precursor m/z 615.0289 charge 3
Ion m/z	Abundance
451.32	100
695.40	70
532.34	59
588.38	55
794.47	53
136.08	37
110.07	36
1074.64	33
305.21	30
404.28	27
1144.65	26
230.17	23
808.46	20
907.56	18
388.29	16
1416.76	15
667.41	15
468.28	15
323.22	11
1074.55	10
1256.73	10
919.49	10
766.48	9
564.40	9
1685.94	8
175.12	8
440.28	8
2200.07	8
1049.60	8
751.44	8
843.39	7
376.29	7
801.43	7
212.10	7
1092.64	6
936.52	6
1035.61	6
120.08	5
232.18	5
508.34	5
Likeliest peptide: [+304.2071]-VQYVIQGYHK[+304.2071]
P(correct): 99%
Mods: a TMTpro tag on the N-terminus and a TMTpro tag on K10; Elemental formula: C74[13C]14H137N17[15N]4O21; Bonds covered: 9 of 9; Protein: BRISC and BRCA1-A complex member 2 (Babam2, Q8K3W0); Residues: 261-270; Species: Mus musculus; Order not fixed by the main ion series: none
Ions assigned: 451.32 = y1, 695.40 = b3, 532.34 = b2, 588.38 = y2, 794.47 = b4, 136.08 = Y immonium, 110.07 = H immonium, 305.21 = whole tag, 404.28 = b1, 808.46 = y4, 907.56 = b5, 667.41 = a3, 919.49 = y5-NH3, 766.48 = a4, 1049.60 = y6, 751.44 = y3, 376.29 = a1, 1092.64 = b7, 936.52 = y5, 1035.61 = b6

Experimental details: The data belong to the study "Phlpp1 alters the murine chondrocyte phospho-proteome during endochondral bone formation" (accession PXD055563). The sample derives from Mus musculus. Sample conditions: material: chondrocytes; extract: total protein (unenriched); fraction: 06. The peptides come from proteins digested with trypsin. Measured on Orbitrap Fusion Lumos.